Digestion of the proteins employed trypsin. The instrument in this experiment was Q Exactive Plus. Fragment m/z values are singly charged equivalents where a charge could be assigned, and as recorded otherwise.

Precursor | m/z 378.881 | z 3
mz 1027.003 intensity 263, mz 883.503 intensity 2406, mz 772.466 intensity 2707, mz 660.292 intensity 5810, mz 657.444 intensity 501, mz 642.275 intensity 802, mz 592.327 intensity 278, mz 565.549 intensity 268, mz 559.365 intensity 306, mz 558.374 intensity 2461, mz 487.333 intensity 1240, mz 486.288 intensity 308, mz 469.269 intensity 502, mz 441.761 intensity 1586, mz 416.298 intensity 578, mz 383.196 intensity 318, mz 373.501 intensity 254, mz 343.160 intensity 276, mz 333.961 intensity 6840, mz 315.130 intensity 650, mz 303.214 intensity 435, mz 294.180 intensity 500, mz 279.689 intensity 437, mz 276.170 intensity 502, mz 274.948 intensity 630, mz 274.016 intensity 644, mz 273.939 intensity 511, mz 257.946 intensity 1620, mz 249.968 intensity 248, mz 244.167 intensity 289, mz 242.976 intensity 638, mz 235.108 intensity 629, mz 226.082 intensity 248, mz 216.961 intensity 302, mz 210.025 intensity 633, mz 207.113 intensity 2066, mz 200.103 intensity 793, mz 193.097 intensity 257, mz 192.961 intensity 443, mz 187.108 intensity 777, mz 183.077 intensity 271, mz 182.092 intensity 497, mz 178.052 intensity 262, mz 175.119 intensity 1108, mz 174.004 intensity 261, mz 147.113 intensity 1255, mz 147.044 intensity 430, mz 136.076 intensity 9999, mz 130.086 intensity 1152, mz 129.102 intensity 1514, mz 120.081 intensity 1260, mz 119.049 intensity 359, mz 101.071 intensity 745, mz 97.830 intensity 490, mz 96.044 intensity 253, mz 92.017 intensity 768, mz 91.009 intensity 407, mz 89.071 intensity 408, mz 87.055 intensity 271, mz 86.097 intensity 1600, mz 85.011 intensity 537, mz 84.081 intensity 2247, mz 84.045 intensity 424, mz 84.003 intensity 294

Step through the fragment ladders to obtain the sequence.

The precursor is at m/z 378.881, its charge is 3+, and its neutral mass is 1133.621 Da.

Series: y; read from: C-terminus; start: water plus a proton (19.018):
y1 175.119: +156.101 = R
y2 303.214: +128.095 = K
y3 416.298: +113.084 = L/I
y4 487.333: +71.035 = A
y5 558.374: +71.041 = A
y6 657.444: +99.070 = V
y7 772.466: +115.022 = D
Delta (MH+ - last y): 362.16 = a stretch of undetermined residues

That gives [362.16]DVAALKR; these steps do not settle the rest. I and L are not distinguished.

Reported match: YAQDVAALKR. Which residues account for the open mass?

YAQ weighs 362.159, for the gap of 362.16.
Whole peptide: calculated 1133.619 Da, measured 1133.621.

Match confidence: 99%
Fragment assignments:
* 175.12 = y1
* 303.21 = y2
* 416.30 = y3
* 487.33 = y4
* 244.17 = y4²⁺
* 558.37 = y5
* 279.69 = y5²⁺
* 657.44 = y6
* 772.47 = y7
* 486.29 = y9²⁺
* 235.11 = b2
* 883.50 = y8-NH3
* 441.76 = y8-H2O²⁺
* 207.11 = a2
* 200.10 = internal-AQ
* 315.13 = internal-AQD
* 343.16 = internal-QDV
* 84.05 = immonium Q-NH3
* 84.08 = immonium K-NH3
* 86.10 = immonium L/I
* 101.07 = immonium Q
* 136.08 = immonium Y